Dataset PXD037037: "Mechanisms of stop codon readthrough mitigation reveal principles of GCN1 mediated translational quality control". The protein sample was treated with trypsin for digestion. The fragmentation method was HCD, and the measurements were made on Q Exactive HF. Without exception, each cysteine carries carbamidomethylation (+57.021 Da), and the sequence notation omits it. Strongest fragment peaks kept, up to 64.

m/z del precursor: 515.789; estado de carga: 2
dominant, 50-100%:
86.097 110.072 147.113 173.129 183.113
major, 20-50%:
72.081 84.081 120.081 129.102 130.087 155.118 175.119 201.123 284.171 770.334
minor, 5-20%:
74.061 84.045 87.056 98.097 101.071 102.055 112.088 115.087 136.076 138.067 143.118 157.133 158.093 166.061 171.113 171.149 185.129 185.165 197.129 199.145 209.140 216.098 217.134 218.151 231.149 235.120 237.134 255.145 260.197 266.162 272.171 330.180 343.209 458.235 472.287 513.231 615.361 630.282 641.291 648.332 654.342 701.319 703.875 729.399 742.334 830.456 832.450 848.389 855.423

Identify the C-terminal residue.
Lysine, written K.

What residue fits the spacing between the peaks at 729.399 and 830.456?
Gap 101.057: threonine (T), residue mass 101.048.

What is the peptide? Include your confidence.
SLTNFALHK (confidence 0.99)

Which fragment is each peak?
86.10 is imm L/I, 173.13 is a2, 110.07 is imm H, 147.11 is y1, 183.11 is b2-H2O, 129.10 is y1-H2O, 130.09 is y1-NH3, 84.08 is imm K-NH3, 201.12 is b2, 120.08 is imm F, 284.17 is y2, 830.46 is y7, 266.16 is y2-H2O, 74.06 is imm T, 157.13 is internal AL-CO, 185.13 is internal AL, 216.10 is internal TN, 615.36 is y5, 729.40 is y6, 87.06 is imm N

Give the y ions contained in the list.
y1, y2, y5, y6 and y7.

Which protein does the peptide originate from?
Thioredoxin domain-containing protein (CELE_D2092.4, P91194, Caenorhabditis elegans), residues 286 to 294.

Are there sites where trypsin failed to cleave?
Zero missed sites.